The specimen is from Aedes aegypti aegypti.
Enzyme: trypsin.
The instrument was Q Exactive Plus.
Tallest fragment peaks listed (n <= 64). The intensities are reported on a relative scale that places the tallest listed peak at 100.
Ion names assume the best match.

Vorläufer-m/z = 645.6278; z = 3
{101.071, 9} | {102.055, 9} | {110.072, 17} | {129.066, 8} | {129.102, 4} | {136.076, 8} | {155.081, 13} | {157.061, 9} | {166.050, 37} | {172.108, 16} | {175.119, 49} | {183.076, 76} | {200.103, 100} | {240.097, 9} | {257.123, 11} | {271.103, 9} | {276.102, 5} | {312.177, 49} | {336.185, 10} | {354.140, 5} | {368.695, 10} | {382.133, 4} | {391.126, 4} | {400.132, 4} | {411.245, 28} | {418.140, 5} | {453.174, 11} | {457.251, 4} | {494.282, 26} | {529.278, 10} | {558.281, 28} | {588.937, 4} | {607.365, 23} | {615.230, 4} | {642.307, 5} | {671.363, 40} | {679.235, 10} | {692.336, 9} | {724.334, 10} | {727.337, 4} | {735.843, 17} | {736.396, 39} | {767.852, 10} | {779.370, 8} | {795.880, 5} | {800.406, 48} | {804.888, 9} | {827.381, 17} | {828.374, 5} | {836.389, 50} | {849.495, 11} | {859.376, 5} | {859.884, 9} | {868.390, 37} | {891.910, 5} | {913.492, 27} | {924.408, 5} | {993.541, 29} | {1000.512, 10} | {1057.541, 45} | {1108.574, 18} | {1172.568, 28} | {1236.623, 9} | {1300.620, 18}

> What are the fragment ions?
| m/z | ion |
|---|---|
| 175.119 | y1 |
| 312.177 | y2 |
| 411.245 | y3 |
| 558.281 | y4 |
| 671.363 | y5 |
| 336.185 | y5(2+) |
| 800.406 | y6 |
| 913.492 | y7 |
| 457.251 | y7(2+) |
| 1000.512 | y8 |
| 1057.541 | y9 |
| 529.278 | y9(2+) |
| 1172.568 | y10 |
| 1300.620 | y11 |
| 724.334 | y12(2+) |
| 767.852 | y13(2+) |
| 868.390 | y16(2+) |
| 200.103 | b2 |
| 257.123 | b3 |
| 494.282 | y4-64 |
| 607.365 | y5-64 |
| 849.495 | y7-64 |
| 993.541 | y9-64 |
| 1108.574 | y10-64 |
| 1236.623 | y11-64 |
| 642.307 | y11-17(2+) |
| 692.336 | y12-64(2+) |
| 836.389 | y16-64(2+) |
| 859.376 | y16-18(2+) |
| 859.884 | y16-17(2+) |
| 183.076 | b2-17 |
| 240.097 | b3-17 |
| 172.108 | a2 |
| 276.102 | int. M(ox)Q |
| 391.126 | int. M(ox)QD |
| 101.071 | Q immonium |
| 102.055 | E immonium |
| 110.072 | H immonium |

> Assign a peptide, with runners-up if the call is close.
1) AQGGSSM(ox)QDGSLELM(ox)VHR (99%)

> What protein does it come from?
Alpha-mannosidase (5567009, A0A1S4FBS2), residues 784 to 801 (not unique: other genes encoding it, 1).

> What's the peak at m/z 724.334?
Ion: y12(2+). m/z: 724.334. Corresponds to the last 12 residues (MQDGSLELMVHR), charge 2+.